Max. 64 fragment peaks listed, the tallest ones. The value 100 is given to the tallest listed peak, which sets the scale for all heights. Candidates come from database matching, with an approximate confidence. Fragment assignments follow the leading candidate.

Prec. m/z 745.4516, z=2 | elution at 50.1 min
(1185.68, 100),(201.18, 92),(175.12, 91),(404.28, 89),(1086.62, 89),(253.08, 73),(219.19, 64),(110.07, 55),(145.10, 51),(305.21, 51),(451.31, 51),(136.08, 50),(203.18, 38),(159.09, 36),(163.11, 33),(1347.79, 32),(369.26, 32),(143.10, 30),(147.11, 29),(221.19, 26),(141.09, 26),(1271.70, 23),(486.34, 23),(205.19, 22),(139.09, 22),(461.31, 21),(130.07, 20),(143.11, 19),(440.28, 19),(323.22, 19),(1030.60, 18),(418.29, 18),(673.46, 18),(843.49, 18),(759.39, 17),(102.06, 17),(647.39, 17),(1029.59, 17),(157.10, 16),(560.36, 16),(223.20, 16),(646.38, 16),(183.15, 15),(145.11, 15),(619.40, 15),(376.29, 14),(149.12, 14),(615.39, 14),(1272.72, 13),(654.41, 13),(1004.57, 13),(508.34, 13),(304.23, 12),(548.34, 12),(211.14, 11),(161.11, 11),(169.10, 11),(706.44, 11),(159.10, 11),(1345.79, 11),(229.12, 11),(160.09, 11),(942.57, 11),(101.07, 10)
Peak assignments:
175.12  y1 +R
486.34  y4 +VVI
615.39  y5 +E
843.49  y7 +VE
942.57  y8 +V
1029.59  y9 +S
1086.62  y10 +G
404.28  b1 +(+304.21)-V
461.31  b2 +G
548.34  b3 +S
1004.57  b7
376.29  a1
102.06  Imm-E
Potential peptides:
1. (+304.21)-VGSVVEEVVIR (99%)
Modifications: an iTRAQ 8-plex tag on the N-terminus
Intensity explained: 24%
Bonds covered: 7 of 10
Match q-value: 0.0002
Neutral mass: 1488.889 Da
Cleavage: one end was not made by the enzyme

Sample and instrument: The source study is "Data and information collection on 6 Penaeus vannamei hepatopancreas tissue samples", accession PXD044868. The sample material stems from Penaeus vannamei. The sample: material: hepatopancreas; treatment: white spot syndrome virus infection; time: 12 h post infection. The protein sample was treated with trypsin for digestion. Measured on Q Exactive HF.